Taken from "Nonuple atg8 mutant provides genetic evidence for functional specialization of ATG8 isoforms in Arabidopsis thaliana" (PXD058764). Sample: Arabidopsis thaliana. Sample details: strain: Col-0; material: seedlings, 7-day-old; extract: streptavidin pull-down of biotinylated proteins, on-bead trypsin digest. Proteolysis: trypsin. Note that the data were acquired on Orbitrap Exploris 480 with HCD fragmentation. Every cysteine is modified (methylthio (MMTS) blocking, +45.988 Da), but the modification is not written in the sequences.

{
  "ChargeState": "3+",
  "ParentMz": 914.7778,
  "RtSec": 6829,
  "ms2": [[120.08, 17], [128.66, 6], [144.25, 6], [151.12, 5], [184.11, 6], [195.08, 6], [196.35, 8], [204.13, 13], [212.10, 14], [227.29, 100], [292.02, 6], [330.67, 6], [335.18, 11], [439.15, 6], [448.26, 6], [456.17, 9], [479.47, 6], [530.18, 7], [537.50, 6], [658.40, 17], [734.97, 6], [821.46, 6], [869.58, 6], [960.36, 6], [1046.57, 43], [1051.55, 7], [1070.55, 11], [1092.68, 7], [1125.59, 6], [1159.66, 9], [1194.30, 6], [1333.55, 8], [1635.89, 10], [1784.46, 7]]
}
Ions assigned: y2 204.13; y3 335.18; y4 448.26; y6 658.40; y7 821.46; y9 1046.57; y10 1159.66; y14 1635.89; y20++ 1070.55; b2 212.10; b4 456.17; b13 1333.55; b2-NH3 195.08; b4-NH3 439.15; a2 184.11; Imm-F 120.08
Matches:
1) NPEDFGDGGAFPEIHLPQYPLLMGK 0.99
Mods: none
Elemental formula: C126H184N30O37S
Calculated mass: 2741.3159 Da
Error: -1.6 ppm
Intensity explained: 48%
Cleavages seen: 12 of 24
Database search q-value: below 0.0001
Stretches of unproven order: N1-P2, E3-D4, G6-F11, P12-E13, I14-H15, P17-Q18, P20-L21, G24-K25